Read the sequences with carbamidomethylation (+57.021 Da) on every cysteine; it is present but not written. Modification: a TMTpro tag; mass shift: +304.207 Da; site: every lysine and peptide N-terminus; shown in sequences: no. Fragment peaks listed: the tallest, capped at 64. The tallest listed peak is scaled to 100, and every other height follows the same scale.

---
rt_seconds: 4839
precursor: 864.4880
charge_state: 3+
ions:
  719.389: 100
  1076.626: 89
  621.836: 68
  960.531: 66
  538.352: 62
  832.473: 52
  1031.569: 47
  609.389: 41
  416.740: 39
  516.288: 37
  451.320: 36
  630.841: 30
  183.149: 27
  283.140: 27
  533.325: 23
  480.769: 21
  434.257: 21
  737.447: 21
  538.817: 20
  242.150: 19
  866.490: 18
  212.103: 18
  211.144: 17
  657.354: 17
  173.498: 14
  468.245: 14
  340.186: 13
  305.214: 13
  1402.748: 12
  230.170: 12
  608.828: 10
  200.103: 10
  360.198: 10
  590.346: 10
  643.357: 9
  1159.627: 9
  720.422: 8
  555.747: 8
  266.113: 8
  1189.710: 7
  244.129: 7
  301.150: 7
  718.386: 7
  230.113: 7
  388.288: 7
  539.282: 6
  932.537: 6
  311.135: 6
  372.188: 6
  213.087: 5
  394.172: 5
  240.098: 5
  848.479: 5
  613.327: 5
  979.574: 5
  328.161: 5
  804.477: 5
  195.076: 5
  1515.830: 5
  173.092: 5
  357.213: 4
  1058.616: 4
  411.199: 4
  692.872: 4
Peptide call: EVGELQAQTAALPLEQASK [99%]
Mods: only the fixed ones
Explained intensity: 72%
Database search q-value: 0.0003
Precursor neutral mass: 2590.442 Da
Order taken from the database: T9-A11
Peak labels: int TA at 173.09, int LP-CO at 183.15, int QA at 200.10, int LP at 211.14, int QT-H2O at 212.10, int QT at 230.11, int LQ at 242.15, int TAA at 244.13, int AQT-H2O at 283.14, int AQT at 301.15, intact tag at 305.21, int QAQ at 328.16, int PLE at 340.19, int TAAL at 357.21, int AQTA at 372.19, b1 at 434.26, y1 at 451.32, int PLEQ at 468.25, b2 at 533.33, y2 at 538.35, y7(2+) at 538.82, int PLEQA at 539.28, b3 at 590.35, y3 at 609.39, b4 at 719.39, y4-NH3 at 720.42, y4 at 737.45, a5 at 804.48, b5 at 832.47, y5-H2O at 848.48, y5 at 866.49, a6 at 932.54, b6 at 960.53, y6 at 979.57, b7 at 1031.57, y7-H2O at 1058.62, y7 at 1076.63, b8 at 1159.63, y8 at 1189.71, b11 at 1402.75, b12 at 1515.83

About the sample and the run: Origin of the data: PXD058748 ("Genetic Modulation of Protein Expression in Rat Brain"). Sample origin: Rattus norvegicus. Sample details: material: whole brain. The protein sample was treated with trypsin for digestion. Instrument: Orbitrap Fusion, HCD.